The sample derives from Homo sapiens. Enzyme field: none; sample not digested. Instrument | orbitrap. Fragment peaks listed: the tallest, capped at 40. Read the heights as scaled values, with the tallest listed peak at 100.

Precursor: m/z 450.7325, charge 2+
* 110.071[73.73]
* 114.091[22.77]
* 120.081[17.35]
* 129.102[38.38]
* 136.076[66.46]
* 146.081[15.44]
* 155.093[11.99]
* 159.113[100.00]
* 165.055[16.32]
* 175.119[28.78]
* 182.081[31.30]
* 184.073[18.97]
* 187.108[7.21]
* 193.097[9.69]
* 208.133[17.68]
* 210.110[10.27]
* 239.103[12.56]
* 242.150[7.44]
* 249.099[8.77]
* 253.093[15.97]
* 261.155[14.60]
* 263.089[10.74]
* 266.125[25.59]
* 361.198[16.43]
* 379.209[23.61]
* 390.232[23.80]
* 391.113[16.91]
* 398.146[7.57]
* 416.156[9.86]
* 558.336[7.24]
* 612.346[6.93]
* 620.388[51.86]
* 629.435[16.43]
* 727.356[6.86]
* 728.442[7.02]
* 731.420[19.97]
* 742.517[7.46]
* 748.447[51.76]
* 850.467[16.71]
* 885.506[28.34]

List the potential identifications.
HQLPVSGY (98%)

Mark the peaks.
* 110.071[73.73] immonium H
* 114.091[22.77] ?
* 120.081[17.35] ?
* 129.102[38.38] ?
* 136.076[66.46] immonium Y
* 146.081[15.44] ?
* 155.093[11.99] ?
* 159.113[100.00] ?
* 165.055[16.32] ?
* 175.119[28.78] ?
* 182.081[31.30] y1
* 184.073[18.97] ?
* 187.108[7.21] ?
* 193.097[9.69] ?
* 208.133[17.68] ?
* 210.110[10.27] ?
* 239.103[12.56] y2
* 242.150[7.44] ?
* 249.099[8.77] b2-17
* 253.093[15.97] ?
* 261.155[14.60] ?
* 263.089[10.74] ?
* 266.125[25.59] b2
* 361.198[16.43] b3-18
* 379.209[23.61] b3
* 390.232[23.80] ?
* 391.113[16.91] ?
* 398.146[7.57] ?
* 416.156[9.86] ?
* 558.336[7.24] ?
* 612.346[6.93] ?
* 620.388[51.86] ?
* 629.435[16.43] ?
* 727.356[6.86] ?
* 728.442[7.02] ?
* 731.420[19.97] ?
* 742.517[7.46] ?
* 748.447[51.76] ?
* 850.467[16.71] ?
* 885.506[28.34] ?